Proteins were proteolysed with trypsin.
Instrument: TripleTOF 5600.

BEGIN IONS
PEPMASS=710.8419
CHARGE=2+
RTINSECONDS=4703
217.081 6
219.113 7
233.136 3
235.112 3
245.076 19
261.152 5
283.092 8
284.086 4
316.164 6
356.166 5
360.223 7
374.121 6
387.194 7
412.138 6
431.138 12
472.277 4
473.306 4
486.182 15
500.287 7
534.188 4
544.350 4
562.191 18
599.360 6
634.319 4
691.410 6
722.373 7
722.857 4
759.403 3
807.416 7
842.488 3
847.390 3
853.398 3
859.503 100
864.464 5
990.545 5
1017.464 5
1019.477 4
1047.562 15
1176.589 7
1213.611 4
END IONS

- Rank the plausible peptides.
  DEEGMPAFALVNK, probability 0.99

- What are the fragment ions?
  217.081 → a2
219.113 → internal AF
245.076 → b2
261.152 → y2
316.164 → internal PAF
360.223 → y3
374.121 → b3
431.138 → b4
473.306 → y4
500.287 → internal PAFAL
544.350 → y5
691.410 → y6
842.488 → y8-NH3
859.503 → y8
990.545 → y9
1047.562 → y10
1176.589 → y11